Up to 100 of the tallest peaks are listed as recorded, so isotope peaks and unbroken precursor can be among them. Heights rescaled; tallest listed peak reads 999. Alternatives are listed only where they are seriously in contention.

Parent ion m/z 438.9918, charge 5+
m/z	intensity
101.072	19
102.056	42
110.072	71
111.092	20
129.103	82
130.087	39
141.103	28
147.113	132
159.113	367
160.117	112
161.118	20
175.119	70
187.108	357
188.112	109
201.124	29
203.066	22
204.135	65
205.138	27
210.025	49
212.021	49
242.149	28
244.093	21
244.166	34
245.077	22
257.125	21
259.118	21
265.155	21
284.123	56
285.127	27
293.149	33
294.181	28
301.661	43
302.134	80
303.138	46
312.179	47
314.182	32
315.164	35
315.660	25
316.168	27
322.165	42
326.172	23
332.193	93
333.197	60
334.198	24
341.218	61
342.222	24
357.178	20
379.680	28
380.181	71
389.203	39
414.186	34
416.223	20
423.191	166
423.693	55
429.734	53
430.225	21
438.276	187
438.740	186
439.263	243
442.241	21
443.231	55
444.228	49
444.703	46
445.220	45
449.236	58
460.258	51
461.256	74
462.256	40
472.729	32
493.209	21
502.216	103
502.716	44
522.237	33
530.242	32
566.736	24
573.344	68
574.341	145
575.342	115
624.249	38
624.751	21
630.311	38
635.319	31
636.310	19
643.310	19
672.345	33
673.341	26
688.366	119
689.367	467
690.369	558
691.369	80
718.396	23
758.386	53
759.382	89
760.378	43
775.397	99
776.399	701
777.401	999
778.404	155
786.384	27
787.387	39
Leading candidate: HQGHGIEEDEDVSDGHHHR
Est. probability: 90%
Modifications: none
Molecular formula: C88H127N33O34
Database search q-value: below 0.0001
From protein: Sarcoplasmic reticulum histidine-rich calcium-binding protein (HRC, P23327)
Location: 273-291
Organism: Homo sapiens
Residues whose order the peaks leave open: H1-G5, G15-H16
Peak identities: imm. Q at 101.072 | imm. E at 102.056 | imm. H at 110.072 | y1 at 175.119 | b5^2+ at 259.118 | y2 at 312.179 | b6^2+ at 315.660 | y5^2+ at 322.165 | y6^2+ at 379.680 | b7^2+ at 380.181 | y7-H2O^2+ at 414.186 | y7^2+ at 423.191 | y7^2+ 13C at 423.693 | b8^2+ at 444.703 | y3 at 449.236 | y8^2+ at 472.729 | b9-H2O^2+ at 493.209 | b9^2+ at 502.216 | b9^2+ 13C at 502.716 | y9^2+ at 530.242 | b10^2+ at 566.736 | b11^2+ at 624.249 | b11^2+ 13C at 624.751 | b6 at 630.311 | y5 at 643.310
Further peaks fit a co-eluting peptide: VSDLQQGK/2 at m/z 437.74, with y1 at 147.113 | b2 at 187.108 | y2 at 204.135 | b3 at 302.134 | y3 at 332.193 | y6 at 688.366 | y7 at 775.397

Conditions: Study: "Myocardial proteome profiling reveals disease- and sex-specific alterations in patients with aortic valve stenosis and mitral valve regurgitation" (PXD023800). The biological source of the sample is Homo sapiens. Experimental condition: run type: pooled QC; method: Q Exactive HF-X, label-free data-dependent acquisition, unfractionated. The protease used was trypsin. Fragmentation = HCD.